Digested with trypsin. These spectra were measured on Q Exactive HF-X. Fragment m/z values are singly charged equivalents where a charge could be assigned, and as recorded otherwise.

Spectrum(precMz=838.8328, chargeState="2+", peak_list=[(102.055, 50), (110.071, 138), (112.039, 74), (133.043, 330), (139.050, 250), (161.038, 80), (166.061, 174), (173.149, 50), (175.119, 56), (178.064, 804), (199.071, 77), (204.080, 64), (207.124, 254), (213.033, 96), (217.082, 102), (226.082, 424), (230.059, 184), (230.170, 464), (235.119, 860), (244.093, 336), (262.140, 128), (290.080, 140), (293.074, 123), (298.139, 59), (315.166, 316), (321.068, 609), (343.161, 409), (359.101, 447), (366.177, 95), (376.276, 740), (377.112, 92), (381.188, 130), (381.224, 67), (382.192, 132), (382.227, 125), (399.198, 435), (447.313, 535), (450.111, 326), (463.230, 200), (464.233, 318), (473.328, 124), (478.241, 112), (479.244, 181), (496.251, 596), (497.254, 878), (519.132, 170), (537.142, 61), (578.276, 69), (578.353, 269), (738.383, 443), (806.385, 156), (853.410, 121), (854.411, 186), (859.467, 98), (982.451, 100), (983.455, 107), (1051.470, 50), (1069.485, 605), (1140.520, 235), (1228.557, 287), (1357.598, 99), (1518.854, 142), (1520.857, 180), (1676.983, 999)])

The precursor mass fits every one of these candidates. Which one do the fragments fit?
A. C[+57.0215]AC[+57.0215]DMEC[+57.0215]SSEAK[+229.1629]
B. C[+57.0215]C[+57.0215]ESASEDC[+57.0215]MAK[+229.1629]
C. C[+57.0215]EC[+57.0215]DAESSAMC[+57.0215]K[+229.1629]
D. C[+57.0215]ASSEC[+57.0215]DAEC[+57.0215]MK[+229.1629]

Option B, C[+57.0215]C[+57.0215]ESASEDC[+57.0215]MAK[+229.1629]. Matched b and y ion counts: 2 for A, 11 for B, 4 for C and 2 for D.

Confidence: 99%
Peak labels:
376.276 → y1
321.068 → b2
1069.485 → y7
447.313 → y2
230.170 → tag ion
359.101 → C[+57.0215]ES-H2O internal
738.383 → y4
133.043 → a1
450.111 → b3
578.353 → y3
1140.520 → y8
519.132 → b4-H2O
293.074 → a2
853.410 → y5
983.455 → y6 13C
982.451 → y6
377.112 → C[+57.0215]ES internal
537.142 → b4
102.055 → Imm-E
1051.470 → y7-H2O